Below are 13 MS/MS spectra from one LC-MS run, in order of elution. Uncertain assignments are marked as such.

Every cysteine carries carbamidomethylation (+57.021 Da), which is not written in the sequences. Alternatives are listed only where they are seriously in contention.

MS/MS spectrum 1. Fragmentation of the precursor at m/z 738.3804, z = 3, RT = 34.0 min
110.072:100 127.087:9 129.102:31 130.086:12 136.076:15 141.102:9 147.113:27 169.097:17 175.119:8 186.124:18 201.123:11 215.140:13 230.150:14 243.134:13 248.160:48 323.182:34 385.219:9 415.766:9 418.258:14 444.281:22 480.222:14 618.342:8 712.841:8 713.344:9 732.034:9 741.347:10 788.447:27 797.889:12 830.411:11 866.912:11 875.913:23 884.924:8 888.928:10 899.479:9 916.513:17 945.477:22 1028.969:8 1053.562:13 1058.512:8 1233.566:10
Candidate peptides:
  GLQRGSAVVGQYQSYSEQVR as its M+1 isotope | 45%
  QKCRAKPQGQWAEDVLGNK | 20%
  none of these | 35%
More than one sequence is compatible with the scan.
Peak identities (best match):
y1	175.12
b8^2+	385.22
b11	1053.56
b15^2+	797.89
y12-18^2+	713.34
parent-18^3+	732.03
imm. Y	136.08

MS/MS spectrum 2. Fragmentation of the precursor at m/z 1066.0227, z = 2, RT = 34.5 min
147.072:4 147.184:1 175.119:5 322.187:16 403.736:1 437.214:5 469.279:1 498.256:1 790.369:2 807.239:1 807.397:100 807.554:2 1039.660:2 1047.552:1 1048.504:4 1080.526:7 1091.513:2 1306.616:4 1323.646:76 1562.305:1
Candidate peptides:
  LHAAEGVEPGSQRWFFSGR | 35%
  none of these | 65%
Peak identities:
y1	175.12
b3	322.19
b8	807.40
b11	1048.50

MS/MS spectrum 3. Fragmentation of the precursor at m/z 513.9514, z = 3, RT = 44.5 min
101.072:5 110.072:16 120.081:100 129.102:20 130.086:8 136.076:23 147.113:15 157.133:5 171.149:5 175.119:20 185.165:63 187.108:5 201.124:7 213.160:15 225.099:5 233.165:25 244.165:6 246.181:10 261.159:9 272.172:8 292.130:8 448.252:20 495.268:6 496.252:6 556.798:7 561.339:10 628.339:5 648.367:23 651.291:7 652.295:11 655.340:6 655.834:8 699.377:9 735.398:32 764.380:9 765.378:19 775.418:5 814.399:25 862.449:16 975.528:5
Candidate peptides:
  VLQSHISDTS[Formyl]VVVK | 55%
  VLQSHISDT[Formyl]SVVVK | 30%
  none of these | 15%
The fragments leave the site open.
Peak identities (best match):
y1	147.11
y2	246.18
y7	775.42
y8	862.45
y9	975.53
y10^2+	556.80
b2	213.16
y1-18	129.10
y1-17	130.09
y12-18^2+	655.34
y12-17^2+	655.83
a2	185.17
imm. Q	101.07
imm. H	110.07

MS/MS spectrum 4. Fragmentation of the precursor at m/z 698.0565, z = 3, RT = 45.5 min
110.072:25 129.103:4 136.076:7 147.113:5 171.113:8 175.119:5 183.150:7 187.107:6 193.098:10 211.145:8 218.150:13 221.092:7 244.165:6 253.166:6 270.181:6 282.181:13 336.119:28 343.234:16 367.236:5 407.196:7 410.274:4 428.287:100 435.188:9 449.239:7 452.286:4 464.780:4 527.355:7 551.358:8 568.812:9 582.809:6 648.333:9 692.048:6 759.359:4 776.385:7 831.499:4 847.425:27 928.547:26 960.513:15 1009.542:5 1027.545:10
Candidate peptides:
  IRPTITNSGSHPTEIIVTR | 60%
  none of these | 40%
Peak identities:
y1	175.12
y7	831.50
y8	928.55
y8^2+	464.78
b10	1027.55
b11^2+	582.81
b2-17	253.17
b5-18^2+	282.18
b10-18	1009.54
parent-18^3+	692.05
imm. H	110.07

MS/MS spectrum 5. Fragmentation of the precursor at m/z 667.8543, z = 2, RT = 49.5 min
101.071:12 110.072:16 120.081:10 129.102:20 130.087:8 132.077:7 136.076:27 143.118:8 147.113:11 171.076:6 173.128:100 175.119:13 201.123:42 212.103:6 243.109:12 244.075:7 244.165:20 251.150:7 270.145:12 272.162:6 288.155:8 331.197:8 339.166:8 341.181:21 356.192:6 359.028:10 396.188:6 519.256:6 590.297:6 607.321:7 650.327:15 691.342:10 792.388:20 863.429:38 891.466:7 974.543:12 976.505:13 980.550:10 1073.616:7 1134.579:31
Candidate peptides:
  TVSAIATTAMGSPK | 99%
Chemical formula: C56H99N15O20S
Share of listed intensity explained: 63%
Specificity: one end was not made by the enzyme
Peak identities:
y1	147.11
y2	244.17
y3	331.20
y5	519.26
y6	590.30
y7	691.34
y8	792.39
y9	863.43
y10	976.51
y12	1134.58
b2	201.12
b3	288.16
y1-18	129.10
y1-17	130.09
b3-18	270.15
b4-18	341.18
a2	173.13
internal SAI	272.16

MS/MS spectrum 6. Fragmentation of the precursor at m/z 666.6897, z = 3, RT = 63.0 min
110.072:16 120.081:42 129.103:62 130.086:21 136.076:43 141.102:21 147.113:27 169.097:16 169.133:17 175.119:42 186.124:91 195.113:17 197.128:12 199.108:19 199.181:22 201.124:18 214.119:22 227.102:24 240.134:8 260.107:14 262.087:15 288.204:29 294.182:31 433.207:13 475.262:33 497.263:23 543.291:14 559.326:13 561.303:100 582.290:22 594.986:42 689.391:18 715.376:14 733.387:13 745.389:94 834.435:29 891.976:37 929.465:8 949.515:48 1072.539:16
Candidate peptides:
  NVPPVPPASSTPYKPPYGK as its M+2 isotope | 90%
Chemical formula: C94H142N22O26
Share of listed intensity explained: 66%
Peak identities:
y1	147.11
y5	561.30
y8	949.52
y8^2+	475.26
y14^2+	745.39
y17^2+	891.98
y17^3+	594.99
b2	214.12
y1-18	129.10
y1-17	130.09
b10-17	929.47
a2	186.12
internal PA-28	141.10
internal PA	169.10
internal VP-28	169.13
internal PP	195.11
internal VP	197.13
internal TP	199.11
internal VPP	294.18
internal PPVPPA	559.33
imm. Y	136.08

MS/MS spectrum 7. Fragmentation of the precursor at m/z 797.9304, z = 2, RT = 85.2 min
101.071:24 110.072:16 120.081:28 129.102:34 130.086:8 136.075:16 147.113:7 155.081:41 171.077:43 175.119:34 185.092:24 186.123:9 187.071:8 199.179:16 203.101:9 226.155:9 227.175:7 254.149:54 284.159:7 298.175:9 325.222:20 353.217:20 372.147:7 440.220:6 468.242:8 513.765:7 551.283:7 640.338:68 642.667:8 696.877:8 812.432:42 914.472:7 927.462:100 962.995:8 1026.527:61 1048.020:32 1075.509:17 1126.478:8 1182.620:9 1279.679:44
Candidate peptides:
  TTLPGVVN[Deamidated]GANNPAIR | 90%
Chemical formula: C68H115N21O23
Share of listed intensity explained: 60%
Peak identities:
y1	175.12
y8	812.43
y9	927.46
y10	1026.53
y10^2+	513.77
y12	1182.62
y13	1279.68
y13^2+	640.34
y14^2+	696.88
b2	203.10
b2-18	185.09
b3-18	298.18
internal PG	155.08
internal PGV	254.15
internal PGVV	353.22
internal PGVVN[Deamidated]	468.24

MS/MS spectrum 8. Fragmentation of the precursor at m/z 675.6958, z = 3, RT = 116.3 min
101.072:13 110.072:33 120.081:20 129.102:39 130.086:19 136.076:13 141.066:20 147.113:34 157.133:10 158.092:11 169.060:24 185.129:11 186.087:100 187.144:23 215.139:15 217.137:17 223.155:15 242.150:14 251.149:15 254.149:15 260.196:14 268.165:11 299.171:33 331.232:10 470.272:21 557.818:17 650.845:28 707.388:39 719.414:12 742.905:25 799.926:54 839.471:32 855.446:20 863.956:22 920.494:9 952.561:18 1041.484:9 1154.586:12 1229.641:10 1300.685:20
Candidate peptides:
  ANLQNAIADAEQRGELALK | 99%
Chemical formula: C85H145N27O30
Share of listed intensity explained: 66%
Specificity: one end was not made by the enzyme
Peak identities:
y1	147.11
y2	260.20
y3	331.23
y10^2+	557.82
y11	1229.64
y12	1300.69
y12^2+	650.85
y13^2+	707.39
y14^2+	742.91
y15^2+	799.93
y16^2+	863.96
y17^2+	920.49
b2	186.09
b3	299.17
y1-18	129.10
y1-17	130.09
y16-17^2+	855.45
b2-17	169.06
a2	158.09
internal AI-28	157.13
internal AI	185.13
internal LQ	242.15
imm. Q	101.07

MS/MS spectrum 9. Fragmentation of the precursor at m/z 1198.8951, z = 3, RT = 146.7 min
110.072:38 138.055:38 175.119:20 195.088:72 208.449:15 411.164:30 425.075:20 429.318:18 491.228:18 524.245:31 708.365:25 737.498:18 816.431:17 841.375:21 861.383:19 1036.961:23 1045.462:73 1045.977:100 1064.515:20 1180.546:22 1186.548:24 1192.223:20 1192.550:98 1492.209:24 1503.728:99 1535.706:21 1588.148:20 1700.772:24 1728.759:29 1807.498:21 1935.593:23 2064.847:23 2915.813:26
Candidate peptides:
  HGTDLSTFASVWCATRPSDPASATPGVDYVPSSR as its M+2 isotope | 60%
  none of these | 40%
Peak identities:
y1	175.12
y6	708.37
y15	1503.73
b2	195.09
b4	411.16
b5	524.25
b19^2+	1045.46
b8-18	841.38
b19-17^2+	1036.96
b33-18^2+	1700.77
parent-18^3+	1192.22
parent-17^3+	1192.55
imm. H	110.07

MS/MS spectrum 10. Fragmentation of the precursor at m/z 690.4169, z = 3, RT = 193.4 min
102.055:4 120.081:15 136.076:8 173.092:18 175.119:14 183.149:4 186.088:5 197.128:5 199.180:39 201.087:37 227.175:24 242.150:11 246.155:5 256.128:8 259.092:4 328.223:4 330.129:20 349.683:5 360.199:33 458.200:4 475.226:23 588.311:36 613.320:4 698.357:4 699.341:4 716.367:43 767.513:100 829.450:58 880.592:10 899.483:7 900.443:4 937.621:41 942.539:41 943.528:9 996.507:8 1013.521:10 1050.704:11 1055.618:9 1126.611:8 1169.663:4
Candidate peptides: unidentified

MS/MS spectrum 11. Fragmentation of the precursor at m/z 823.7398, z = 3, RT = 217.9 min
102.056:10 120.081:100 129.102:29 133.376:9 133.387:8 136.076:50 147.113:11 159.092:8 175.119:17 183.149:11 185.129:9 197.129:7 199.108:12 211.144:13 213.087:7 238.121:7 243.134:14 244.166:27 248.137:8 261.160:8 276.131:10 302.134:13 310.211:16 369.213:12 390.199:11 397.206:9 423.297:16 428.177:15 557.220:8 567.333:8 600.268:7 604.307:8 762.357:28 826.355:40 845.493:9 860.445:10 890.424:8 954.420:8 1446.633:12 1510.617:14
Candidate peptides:
  QFFPIVIIPTNDEQPEM[Oxidation]FMR as its M+1 isotope | 55%
  QFFPIVIIPTNDEQPEMFM[Oxidation]R as its M+1 isotope | 30%
  none of these | 15%
The fragments leave the site open.
Peak identities (best match):
y1	175.12
y4	600.27
y6	826.36
y7	954.42
y12	1510.62
b2	276.13
b7	845.49
y6-64	762.36
y12-64	1446.63
a2	248.14
internal PIV	310.21
internal PIVI	423.30
internal PTND	428.18
internal PTNDE	557.22
imm. E	102.06
imm. F	120.08

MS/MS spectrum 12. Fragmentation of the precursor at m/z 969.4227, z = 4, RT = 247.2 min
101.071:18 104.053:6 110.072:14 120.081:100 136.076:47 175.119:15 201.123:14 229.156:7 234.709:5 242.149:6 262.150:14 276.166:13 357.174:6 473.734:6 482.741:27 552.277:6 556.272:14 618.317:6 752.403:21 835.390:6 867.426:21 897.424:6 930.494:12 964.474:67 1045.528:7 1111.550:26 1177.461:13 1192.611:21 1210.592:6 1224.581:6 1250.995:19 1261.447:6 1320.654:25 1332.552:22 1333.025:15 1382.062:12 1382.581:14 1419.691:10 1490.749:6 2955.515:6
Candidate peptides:
  HDGTESSEDSFSFTVTDGTHTDFYVFPDTVFETR as its M+1 isotope | 90%
Chemical formula: C171H237N41O63
Share of listed intensity explained: 74%
Peak identities:
y1	175.12
y2	276.17
y4	552.28
y6	752.40
y7	867.43
y8	964.47
y8^2+	482.74
y9	1111.55
y9^2+	556.27
y10	1210.59
y21^2+	1224.58
b22^2+	1177.46
b23^2+	1251.00
b24^2+	1332.55
b25^2+	1382.06
y8-18^2+	473.73
y10-18	1192.61
b12-18	1261.45
internal TV	201.12
imm. H	110.07
imm. F	120.08
imm. Y	136.08

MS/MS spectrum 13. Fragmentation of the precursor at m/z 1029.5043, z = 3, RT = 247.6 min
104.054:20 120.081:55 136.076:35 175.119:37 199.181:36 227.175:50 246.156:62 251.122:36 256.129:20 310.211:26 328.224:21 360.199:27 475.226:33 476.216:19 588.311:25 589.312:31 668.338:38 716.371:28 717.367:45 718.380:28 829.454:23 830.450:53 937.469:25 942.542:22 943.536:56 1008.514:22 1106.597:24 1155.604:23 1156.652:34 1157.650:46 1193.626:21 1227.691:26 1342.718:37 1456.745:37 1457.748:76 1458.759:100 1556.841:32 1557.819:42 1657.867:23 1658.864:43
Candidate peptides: unknown

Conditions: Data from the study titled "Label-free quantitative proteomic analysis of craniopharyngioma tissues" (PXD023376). Sample source (organism): Homo sapiens. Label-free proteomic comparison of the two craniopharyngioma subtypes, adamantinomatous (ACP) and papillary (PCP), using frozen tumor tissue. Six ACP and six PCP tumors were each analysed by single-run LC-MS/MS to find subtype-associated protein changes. The sample was digested using trypsin. MS/MS on Q Exactive Plus, fragmentation by HCD.